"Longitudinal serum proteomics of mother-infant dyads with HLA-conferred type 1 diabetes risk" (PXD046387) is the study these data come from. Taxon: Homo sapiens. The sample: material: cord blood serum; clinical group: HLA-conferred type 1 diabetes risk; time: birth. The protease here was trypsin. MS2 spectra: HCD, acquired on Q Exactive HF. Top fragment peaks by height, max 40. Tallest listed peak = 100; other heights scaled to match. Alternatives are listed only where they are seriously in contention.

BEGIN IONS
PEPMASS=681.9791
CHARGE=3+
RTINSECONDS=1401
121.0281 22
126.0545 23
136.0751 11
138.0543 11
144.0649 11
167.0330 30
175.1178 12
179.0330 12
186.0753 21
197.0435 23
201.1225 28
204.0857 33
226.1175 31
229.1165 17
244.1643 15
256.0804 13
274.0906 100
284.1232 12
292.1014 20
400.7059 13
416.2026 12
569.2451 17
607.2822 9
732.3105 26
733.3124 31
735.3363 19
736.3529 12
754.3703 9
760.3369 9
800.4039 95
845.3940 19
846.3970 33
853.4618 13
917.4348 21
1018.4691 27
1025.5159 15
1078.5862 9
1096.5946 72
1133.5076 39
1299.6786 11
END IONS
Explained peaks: -
Leading candidate: unknown
Observed mass: 2042.915 Da